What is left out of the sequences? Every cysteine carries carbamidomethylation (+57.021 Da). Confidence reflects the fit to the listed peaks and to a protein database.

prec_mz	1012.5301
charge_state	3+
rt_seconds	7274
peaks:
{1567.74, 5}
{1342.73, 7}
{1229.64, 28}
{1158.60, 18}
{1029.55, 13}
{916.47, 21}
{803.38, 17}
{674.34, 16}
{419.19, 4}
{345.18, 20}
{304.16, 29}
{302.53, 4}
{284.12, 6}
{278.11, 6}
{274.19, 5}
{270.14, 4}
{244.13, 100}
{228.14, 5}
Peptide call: VGPGESAATLRVDSPQQIAELLEALADER
Confidence in the match: strong, 90%
Not ruled out: none
Precursor mass error: +3.7 ppm | Matched intensity: 84% | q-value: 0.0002 | Neutral mass: 3034.568 Da
Peak annotations:
internal-AAT	244.13
internal-PGE	284.12
y2	304.16
y3	419.19
y6	674.34
y7	803.38
y8	916.47
y9	1029.55
y10	1158.60
y11	1229.64
y12	1342.73

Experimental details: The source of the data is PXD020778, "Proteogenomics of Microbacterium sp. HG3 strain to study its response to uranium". Sample origin: Microbacterium sp. Recorded for this sample: strain: HG3. The digesting enzyme was trypsin. Spectra were acquired on Q Exactive HF.